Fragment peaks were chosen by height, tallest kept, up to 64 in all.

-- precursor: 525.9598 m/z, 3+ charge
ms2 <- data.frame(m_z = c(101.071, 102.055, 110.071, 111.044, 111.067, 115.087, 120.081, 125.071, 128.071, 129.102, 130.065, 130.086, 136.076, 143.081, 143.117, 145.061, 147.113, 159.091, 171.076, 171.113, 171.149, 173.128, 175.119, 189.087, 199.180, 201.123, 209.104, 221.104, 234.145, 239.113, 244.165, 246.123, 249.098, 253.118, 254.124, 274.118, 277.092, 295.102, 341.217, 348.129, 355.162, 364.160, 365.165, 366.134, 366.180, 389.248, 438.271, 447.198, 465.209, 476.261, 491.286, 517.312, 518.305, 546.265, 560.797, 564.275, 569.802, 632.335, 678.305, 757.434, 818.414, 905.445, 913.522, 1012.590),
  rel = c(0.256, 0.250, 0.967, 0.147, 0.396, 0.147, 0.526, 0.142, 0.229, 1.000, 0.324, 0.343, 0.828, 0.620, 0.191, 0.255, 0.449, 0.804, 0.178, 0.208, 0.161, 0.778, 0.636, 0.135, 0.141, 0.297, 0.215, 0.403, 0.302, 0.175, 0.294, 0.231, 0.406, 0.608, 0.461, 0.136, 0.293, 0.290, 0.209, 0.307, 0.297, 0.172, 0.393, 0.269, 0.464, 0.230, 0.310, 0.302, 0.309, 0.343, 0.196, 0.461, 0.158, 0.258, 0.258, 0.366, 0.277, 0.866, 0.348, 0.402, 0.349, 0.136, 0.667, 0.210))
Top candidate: [+42.0106]-DHAVVVGVYRPPPK - 70%
Measured neutral mass: 1574.858 Da
Labelled peaks: 147.113 = y1, 244.165 = y2, 341.217 = y3, 171.113 = y3(2+), 438.271 = y4, 757.434 = y6, 913.522 = y8, 1012.590 = y9, 295.102 = b2, 465.209 = b4, 564.275 = b5, 569.802 = b10(2+), 129.102 = y1-H2O, 130.086 = y1-NH3, 277.092 = b2-H2O, 348.129 = b3-H2O, 447.198 = b4-H2O, 546.265 = b5-H2O, 560.797 = b10-H2O(2+), 476.261 = int. GVYR, 110.071 = Imm-H, 136.076 = Imm-Y

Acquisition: The analysed material came from Drosophila melanogaster. Protein digestion was performed with trypsin. Instrument = Q Exactive; fragmentation = HCD.